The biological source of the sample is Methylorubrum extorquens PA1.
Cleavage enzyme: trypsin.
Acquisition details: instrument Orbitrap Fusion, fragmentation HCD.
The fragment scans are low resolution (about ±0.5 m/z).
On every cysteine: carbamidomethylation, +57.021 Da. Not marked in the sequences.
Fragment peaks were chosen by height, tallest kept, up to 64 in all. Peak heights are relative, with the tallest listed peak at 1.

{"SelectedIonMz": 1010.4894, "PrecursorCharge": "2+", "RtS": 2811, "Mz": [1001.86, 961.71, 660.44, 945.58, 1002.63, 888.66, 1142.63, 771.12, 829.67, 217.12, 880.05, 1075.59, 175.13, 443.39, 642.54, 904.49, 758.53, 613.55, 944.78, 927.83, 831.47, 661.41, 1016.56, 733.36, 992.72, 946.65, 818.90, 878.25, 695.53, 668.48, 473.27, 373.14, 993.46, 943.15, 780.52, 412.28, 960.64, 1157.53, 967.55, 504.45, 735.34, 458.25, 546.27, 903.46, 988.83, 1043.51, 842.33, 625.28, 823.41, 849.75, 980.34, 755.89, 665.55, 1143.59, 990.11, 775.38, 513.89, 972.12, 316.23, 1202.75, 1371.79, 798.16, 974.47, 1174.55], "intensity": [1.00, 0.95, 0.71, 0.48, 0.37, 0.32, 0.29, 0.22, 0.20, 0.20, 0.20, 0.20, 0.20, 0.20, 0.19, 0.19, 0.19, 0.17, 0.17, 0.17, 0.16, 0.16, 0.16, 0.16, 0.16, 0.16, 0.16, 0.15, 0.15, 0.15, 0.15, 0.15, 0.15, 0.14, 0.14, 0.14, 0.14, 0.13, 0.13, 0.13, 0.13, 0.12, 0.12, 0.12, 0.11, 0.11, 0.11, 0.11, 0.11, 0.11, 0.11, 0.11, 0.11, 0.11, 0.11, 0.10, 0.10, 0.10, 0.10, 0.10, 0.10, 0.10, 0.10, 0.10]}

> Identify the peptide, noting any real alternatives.
MIQMQTNLDVADNSGARR - near certain

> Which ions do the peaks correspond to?
175.13 (y1) | 217.12 (a2) | 373.14 (b3) | 504.45 (b4) | 546.27 (y5) | 660.44 (y6) | 661.41 (y6 iso1) | 733.36 (b6) | 775.38 (y7) | 888.66 (y16++) | 945.58 (y9) | 946.65 (y9 iso1) | 960.64 (b8) | 1001.86 (precursor-H2O++) | 1043.51 (y10-NH3) | 1075.59 (b9) | 1157.53 (b10-NH3) | 1174.55 (b10)

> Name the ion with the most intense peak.
That peak, m/z 1001.86, is precursor-H2O++: the whole peptide after loss of water.

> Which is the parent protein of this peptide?
Large ribosomal subunit protein uL14 (rplN, A9W4T0), residues 1 to 18.

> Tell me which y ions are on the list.
y1, y5, y6, y7, y9 and y16.

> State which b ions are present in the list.
b3, b4, b6, b8, b9 and b10.